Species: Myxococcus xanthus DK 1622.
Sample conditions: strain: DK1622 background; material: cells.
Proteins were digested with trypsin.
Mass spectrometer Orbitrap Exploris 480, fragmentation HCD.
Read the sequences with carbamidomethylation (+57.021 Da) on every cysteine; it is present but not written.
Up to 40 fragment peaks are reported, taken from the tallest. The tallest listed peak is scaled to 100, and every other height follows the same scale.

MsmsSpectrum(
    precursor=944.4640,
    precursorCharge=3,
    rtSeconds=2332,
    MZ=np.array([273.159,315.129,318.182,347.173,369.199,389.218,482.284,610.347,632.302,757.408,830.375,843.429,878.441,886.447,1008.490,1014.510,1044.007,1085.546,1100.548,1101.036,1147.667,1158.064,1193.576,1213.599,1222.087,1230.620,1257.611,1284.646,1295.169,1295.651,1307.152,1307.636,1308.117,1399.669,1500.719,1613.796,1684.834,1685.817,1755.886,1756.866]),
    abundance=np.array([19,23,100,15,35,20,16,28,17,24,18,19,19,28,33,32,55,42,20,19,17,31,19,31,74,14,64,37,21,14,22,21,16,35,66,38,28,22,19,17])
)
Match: AFVAGADIAEMAALTDAQAQEFGALGHR (prob. 0.99)
Modified residues: none
Formula: C123H191N35O40S
Calculated mass: 2830.3708 Da
Precursor error: -0.2 ppm
Explained intensity: 80%
Cleavages seen: 22 of 27
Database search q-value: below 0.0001
From protein: 3-hydroxybutyryl-CoA dehydratase (crt, Q1D5U2)
Neutral mass: 2830.370 Da
Order not shown by the fragments: A1-F2, E10-M11, G23-A24, G26-R28
Fragment annotation: 318.18: b3; 1222.09: y24^2; 1500.72: y14; 1257.61: y25^2; 1044.01: y20^2; 1085.55: y10; 1613.80: y15; 1284.65: y12; 369.20: y3; 1399.67: y13; 1008.49: y19^2; 1014.51: y9; 1158.06: y22^2; 1213.60: y11; 886.45: y8; 610.35: y6; 1684.83: y16; 757.41: y7; 315.13: internal DAQ; 1307.15: y26^2; 389.22: b4; 1100.55: y21^2; 1193.58: y23^2; 1755.89: y17; 878.44: y17^2; 632.30: b7; 482.28: y4